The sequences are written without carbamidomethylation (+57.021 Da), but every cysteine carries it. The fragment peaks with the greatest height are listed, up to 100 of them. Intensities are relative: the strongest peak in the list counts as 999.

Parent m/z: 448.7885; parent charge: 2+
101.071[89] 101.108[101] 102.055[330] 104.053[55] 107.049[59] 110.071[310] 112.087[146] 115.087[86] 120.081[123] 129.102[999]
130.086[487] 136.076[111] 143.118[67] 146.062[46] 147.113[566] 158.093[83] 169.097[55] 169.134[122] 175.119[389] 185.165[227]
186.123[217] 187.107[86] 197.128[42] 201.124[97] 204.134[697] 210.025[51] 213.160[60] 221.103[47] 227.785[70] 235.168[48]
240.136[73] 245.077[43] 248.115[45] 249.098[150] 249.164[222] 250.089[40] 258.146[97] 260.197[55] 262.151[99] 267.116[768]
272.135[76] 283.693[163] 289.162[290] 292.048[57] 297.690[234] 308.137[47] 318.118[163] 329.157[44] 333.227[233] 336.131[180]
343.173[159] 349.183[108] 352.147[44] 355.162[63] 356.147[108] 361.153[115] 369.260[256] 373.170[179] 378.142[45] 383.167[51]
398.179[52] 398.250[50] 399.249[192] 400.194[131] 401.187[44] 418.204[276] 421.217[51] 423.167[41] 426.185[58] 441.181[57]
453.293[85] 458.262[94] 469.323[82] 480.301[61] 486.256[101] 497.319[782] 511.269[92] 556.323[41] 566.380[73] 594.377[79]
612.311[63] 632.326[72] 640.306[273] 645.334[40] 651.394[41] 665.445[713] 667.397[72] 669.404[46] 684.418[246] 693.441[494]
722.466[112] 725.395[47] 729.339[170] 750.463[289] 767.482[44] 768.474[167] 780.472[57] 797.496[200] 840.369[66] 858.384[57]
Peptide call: VLRQPVGK
Confidence in the match: secure, 99%
Bond coverage: 7 of 7; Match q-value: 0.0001; Taxon: Mus musculus; Measured neutral mass: 895.562 Da; Residues whose order the peaks leave open: none
Peak annotations: y1-H2O 129.10, b4 497.32, a6 665.45, y2 204.13, y1 147.11, b6 693.44, y1-NH3 130.09, b7 750.46, b3 369.26, y6 684.42, b5++ 297.69, a2 185.17, b4++ 249.16, y2-H2O 186.12, y7 797.50, y7++ 399.25, Imm-R-NH3 112.09, a7 722.47, Imm-K 101.11, Imm-Q 101.07, y2-NH3 187.11, a4 469.32, b5 594.38, a5 566.38, b2 213.16, y7-NH3 780.47, internal-LRQ 398.25

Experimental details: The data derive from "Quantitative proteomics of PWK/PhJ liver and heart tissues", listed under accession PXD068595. Material from Mus musculus was analysed. Conditions of this sample: strain: PWK/PhJ; material: heart. Proteins were subjected to digestion with trypsin. The fragmentation method was HCD, and the measurements were made on Orbitrap Exploris 480.